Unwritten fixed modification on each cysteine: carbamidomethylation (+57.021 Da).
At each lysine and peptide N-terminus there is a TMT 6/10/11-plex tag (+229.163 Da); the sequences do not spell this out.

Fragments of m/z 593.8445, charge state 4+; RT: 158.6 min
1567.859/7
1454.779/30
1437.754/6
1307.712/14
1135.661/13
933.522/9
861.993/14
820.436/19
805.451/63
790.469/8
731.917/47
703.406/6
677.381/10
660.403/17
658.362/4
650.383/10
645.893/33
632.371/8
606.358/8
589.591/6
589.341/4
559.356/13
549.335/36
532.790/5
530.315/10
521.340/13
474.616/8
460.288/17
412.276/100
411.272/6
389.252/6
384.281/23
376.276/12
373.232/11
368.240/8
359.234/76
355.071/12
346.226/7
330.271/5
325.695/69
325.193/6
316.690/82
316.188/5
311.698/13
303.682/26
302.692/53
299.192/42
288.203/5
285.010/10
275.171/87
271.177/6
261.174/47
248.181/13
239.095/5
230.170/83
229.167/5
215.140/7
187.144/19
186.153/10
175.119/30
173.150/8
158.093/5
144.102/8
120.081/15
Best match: S(-h2o)LHTLFGDKLCTVATLR
Conf.: 90%
Modified residues: dehydration on S1; Elemental formula: C101[13C]8H180N26[15N]2O28S; Theoretical neutral mass: 2371.3452 Da; Bond coverage: 16 of 16; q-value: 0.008; Source protein: Albumin (ALB, P02768); Measured neutral mass: 2371.349 Da; Residues whose order the peaks leave open: none
Assigned peaks:
| m/z | ion |
|---|---|
| 412.276 | b2 |
| 275.171 | b3²⁺ |
| 230.170 | cleaved tag |
| 316.690 | b4-H2O²⁺ |
| 325.695 | b4²⁺ |
| 805.451 | y12²⁺ |
| 731.917 | y11²⁺ |
| 299.192 | b1 |
| 549.335 | b3 |
| 645.893 | y9²⁺ |
| 175.119 | y1 |
| 384.281 | a2 |
| 187.144 | int TL-CO |
| 820.436 | y7 |
| 460.288 | y4 |
| 660.403 | y6 |
| 120.081 | F immonium |
| 861.993 | y13²⁺ |
| 559.356 | y5 |
| 521.340 | a3 |
| 373.232 | b5-H2O²⁺ |
| 650.383 | b4 |
| 530.315 | int GDK |
| 677.381 | int FGDK |
| 933.522 | y8 |
| 632.371 | b4-H2O |
| 215.140 | int TL |
| 703.406 | y10²⁺ |
| 271.177 | y2-NH3 |
| 389.252 | y3 |
| 589.591 | precursor-NH3⁴⁺ |
| 288.203 | y2 |
| 158.093 | y1-NH3 |
| 532.790 | b8-H2O²⁺ |
| 589.341 | precursor-H2O⁴⁺ |

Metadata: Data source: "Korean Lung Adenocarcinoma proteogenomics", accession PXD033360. The specimen is from Homo sapiens. Sample conditions: material: lung tissue; clinical group: never-smoker lung adenocarcinoma without EGFR or ALK alteration; extract: tryptic peptides, high-pH reversed-phase fraction, global proteome; fraction: 15. The proteins had been digested by trypsin. MS instrument: Q Exactive | fragmentation: HCD.